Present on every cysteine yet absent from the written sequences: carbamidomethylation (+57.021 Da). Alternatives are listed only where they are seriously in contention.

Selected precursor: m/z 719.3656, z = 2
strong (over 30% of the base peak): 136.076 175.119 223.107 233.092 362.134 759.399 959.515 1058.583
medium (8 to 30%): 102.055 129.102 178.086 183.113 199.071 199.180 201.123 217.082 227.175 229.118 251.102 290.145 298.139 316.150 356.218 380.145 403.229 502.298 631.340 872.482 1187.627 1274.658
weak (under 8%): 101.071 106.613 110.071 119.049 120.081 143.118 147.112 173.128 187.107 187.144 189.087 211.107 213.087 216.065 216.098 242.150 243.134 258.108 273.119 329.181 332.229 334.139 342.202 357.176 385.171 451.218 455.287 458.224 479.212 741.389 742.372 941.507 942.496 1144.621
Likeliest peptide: YSEVSIQEVIDR
ID confidence: 99%
Mods: none
Chemical formula: C62H100N16O23
Intensity explained: 84%
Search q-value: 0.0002
From protein: Uridylate kinase (pyrH, C7GFX5)
Position in protein: 174-185
Protein's organism: Roseburia intestinalis
Peak annotations: 175.119 (y1) | 290.145 (y2) | 403.229 (y3) | 502.298 (y4) | 631.340 (y5) | 759.399 (y6) | 872.482 (y7) | 959.515 (y8) | 1058.583 (y9) | 1187.627 (y10) | 1274.658 (y11) | 251.102 (b2) | 380.145 (b3) | 479.212 (b4) | 273.119 (y2-NH3) | 741.389 (y6-H2O) | 742.372 (y6-NH3) | 941.507 (y8-H2O) | 942.496 (y8-NH3) | 233.092 (b2-H2O) | 362.134 (b3-H2O) | 223.107 (a2) | 451.218 (a4) | 173.128 (internal-SI-CO) | 183.113 (internal-SI-H2O) | 187.107 (internal-VS) | 189.087 (internal-SE-CO) | 199.071 (internal-SE-H2O) | 201.123 (internal-SI) | 211.107 (internal-EV-H2O) | 217.082 (internal-SE) | 229.118 (internal-EV) | 242.150 (internal-IQ) | 258.108 (internal-QE) | 298.139 (internal-SEV-H2O) | 316.150 (internal-SEV) | 329.181 (internal-SIQ) | 342.202 (internal-EVI) | 357.176 (internal-QEV) | 458.224 (internal-SIQE) | 101.071 (immonium Q) | 102.055 (immonium E) | 136.076 (immonium Y)

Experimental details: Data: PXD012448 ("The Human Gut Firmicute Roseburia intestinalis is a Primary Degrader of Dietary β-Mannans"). The specimen is from Roseburia intestinalis L1-82. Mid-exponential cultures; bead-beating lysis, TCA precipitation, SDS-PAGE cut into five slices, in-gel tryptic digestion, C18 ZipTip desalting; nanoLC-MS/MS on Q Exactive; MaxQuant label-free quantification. The sample: strain: L1-82; genome: PRJNA30005; medium: YCFA with 0.5% acetylated galactoglucomannan; time: mid-exponential phase. Protease used: trypsin. Fragmentation was carried out by HCD, with Q Exactive as the instrument.